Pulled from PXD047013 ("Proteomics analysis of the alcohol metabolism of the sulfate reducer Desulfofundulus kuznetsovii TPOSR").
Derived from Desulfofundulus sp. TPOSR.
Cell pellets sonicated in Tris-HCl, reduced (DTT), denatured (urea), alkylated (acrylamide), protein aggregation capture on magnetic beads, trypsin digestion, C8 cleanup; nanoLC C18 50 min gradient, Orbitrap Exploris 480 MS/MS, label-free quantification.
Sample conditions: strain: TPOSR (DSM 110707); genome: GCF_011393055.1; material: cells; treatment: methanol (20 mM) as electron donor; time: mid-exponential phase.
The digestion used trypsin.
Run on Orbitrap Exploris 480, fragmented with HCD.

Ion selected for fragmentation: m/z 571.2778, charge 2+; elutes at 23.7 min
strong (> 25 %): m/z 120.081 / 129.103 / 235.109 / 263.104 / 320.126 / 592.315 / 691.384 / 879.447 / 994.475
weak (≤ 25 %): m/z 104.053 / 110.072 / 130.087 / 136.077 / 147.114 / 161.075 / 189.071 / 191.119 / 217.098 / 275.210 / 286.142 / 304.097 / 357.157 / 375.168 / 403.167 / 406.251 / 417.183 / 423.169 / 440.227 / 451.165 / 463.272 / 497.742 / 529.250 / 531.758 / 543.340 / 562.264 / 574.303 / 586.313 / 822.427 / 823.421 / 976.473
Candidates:
1. FDGMVEGMKK - very high, 99%
Modifications: none | Chemical formula: C49H80N12O15S2 | Precursor mass error: +9.0 ppm | Bonds covered: 9 of 9 | Cleavage: one end was not made by the enzyme
Peak assignments:
104.053 immonium M
120.081 immonium F
129.103 y1-H2O
130.087 y1-NH3
147.114 y1
161.075 GM-CO internal
189.071 GM internal
235.109 a2
263.104 b2
275.210 y2
286.142 VEG internal
304.097 DGM internal
320.126 b3
403.167 DGMV internal
406.251 y3
417.183 GMVE internal
423.169 a4
440.227 y8++
451.165 b4
463.272 y4
497.742 y9++
574.303 y5-H2O
592.315 y5
691.384 y6
822.427 y7
879.447 y8
976.473 y9-H2O
994.475 y9